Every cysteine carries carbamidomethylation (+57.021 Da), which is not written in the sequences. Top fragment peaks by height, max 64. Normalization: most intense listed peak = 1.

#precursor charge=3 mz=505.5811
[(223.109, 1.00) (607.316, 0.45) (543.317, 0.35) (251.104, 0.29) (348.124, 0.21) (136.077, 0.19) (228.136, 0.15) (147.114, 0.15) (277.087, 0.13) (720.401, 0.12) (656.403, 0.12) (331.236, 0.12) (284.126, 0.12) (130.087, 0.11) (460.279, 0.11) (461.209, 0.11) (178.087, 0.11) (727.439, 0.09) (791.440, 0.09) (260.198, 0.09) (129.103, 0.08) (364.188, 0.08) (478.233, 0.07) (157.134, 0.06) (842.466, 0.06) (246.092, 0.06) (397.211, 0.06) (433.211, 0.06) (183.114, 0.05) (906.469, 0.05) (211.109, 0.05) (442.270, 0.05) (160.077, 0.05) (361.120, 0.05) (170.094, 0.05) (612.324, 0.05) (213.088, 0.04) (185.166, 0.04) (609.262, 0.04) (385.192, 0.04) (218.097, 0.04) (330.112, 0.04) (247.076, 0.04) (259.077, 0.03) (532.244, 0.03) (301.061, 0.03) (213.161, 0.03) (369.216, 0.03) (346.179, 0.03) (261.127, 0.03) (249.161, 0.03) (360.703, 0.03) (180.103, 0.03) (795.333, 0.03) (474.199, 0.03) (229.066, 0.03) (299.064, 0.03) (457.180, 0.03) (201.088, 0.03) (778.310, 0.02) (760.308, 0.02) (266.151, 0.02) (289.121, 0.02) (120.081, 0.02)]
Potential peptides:
#1 SYLNMDAIM[+15.9949]EAIK, 99%
Modifications: oxidation on M9
Monoisotopic mass: 1513.7157 Da
Mass error: +3.8 ppm
Explained intensity: 80%
Cleavages seen: 11 of 12
Protein match: Propionyl-CoA carboxylase alpha chain, mitochondrial (PCCA, P05165)
Residues: 120-132
Taxon: Homo sapiens
Annotated peaks: y_1 (147.114); y_2 (260.198); y_3 (331.236); y_4 (460.279); y_5 (607.316); y_6 (720.401); y_6^2 (360.703); y_7 (791.440); y_8 (906.469); b_2 (251.104); b_3 (364.188); b_4 (478.233); b_7 (795.333); y_1-H2O (129.103); y_1-NH3 (130.087); y_4-H2O (442.270); y_5-CH4SO (543.317); y_6-CH4SO (656.403); y_7-CH4SO (727.439); y_8-CH4SO (842.466); b_3-H2O (346.179); b_4-NH3 (461.209); b_7-NH3 (778.310); a_2 (223.109); int(EA) (201.088); int(NM-CO) (218.097); int(LN) (228.136); int(NM) (246.092); int(MD) (247.076); int(M[+15.9949]E-H2O) (259.077); int(IM[+15.9949]) (261.127); int(M[+15.9949]E) (277.087); int(M[+15.9949]EA-H2O) (330.112); int(M[+15.9949]EA) (348.124); int(NMD) (361.120); imm(Y) (136.077)

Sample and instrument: Organism(s): Homo sapiens. The digesting enzyme was trypsin. For these spectra the fragmentation method was HCD.